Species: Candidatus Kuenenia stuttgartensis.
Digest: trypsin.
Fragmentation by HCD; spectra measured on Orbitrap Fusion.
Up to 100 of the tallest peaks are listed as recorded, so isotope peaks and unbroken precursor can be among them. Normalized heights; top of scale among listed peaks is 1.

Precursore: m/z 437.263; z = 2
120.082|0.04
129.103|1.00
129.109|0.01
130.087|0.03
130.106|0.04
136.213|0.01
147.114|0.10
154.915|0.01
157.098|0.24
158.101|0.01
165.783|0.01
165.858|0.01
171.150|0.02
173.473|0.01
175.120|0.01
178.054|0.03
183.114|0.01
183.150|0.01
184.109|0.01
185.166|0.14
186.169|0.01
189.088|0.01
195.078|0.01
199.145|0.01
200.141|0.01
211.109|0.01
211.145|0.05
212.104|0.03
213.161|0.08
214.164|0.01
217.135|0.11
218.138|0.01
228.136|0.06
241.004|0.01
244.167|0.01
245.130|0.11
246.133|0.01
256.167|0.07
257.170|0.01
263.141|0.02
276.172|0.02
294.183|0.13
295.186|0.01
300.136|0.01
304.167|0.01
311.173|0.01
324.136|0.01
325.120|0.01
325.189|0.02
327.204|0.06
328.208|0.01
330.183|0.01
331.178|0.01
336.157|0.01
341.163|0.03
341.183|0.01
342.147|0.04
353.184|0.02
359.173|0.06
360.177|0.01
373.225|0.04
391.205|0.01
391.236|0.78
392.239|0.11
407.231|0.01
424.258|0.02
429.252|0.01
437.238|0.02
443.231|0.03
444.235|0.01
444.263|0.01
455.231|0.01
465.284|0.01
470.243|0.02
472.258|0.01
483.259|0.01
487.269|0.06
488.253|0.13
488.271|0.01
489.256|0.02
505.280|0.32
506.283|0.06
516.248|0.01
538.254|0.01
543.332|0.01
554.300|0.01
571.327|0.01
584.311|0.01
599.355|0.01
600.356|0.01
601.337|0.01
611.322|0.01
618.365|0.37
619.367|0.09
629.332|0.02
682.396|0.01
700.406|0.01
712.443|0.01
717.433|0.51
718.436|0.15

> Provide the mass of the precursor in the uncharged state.
With 1.00728 as the proton mass, (m/z − 1.00728) × 2 = 872.511 Da.

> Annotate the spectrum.
147.114 is y1 +K | 294.183 is y2 +F | 391.236 is y3 +P | 505.280 is y4 +N | 618.365 is y5 +L | 717.433 is y6 +V | 157.098 is b2 +GV | 256.167 is b3 +V | 130.087 is y1-NH3 | 276.172 is y2-H2O | 373.225 is y3-H2O | 487.269 is y4-H2O | 488.253 is y4-NH3 | 601.337 is y5-NH3 | 700.406 is y6-NH3 | 465.284 is b5-H2O | 129.103 is a2 | 171.150 is internal VV-CO | 184.109 is internal NP-CO | 185.166 is internal VL-CO | 199.145 is internal VV | 200.141 is internal LN-CO | 212.104 is internal NP | 213.161 is internal VL | 217.135 is internal PF-CO | 228.136 is internal LN | 245.130 is internal PF | 325.189 is internal LNP | 327.204 is internal VLN | 359.173 is internal NPF | 424.258 is internal VLNP | 472.258 is internal LNPF | 120.082 is F immonium | 130.106 is a2 isotope | 158.101 is b2 isotope | 186.169 is internal VL-CO isotope | 214.164 is internal VL isotope | 218.138 is internal PF-CO isotope | 246.133 is internal PF isotope | 257.170 is b3 isotope | 295.186 is y2 isotope | 328.208 is internal VLN isotope | 360.177 is internal NPF isotope | 392.239 is y3 isotope | 488.271 is y4-H2O isotope | 489.256 is y4-NH3 isotope | 506.283 is y4 isotope | 619.367 is y5 isotope | 718.436 is y6 isotope

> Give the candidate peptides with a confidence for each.
  GVVLNPFK	99%

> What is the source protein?
Small ribosomal subunit protein uS9 (rpsI, Q1Q7L7, Kuenenia stuttgartiensis), residues 47 to 54.

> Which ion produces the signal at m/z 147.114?
m/z 147.114 is y1: the last residue (K), charge 1+.

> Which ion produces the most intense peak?
That's a2 at m/z 129.103, in other words the first 2 residues (GV), charge 1+, minus CO.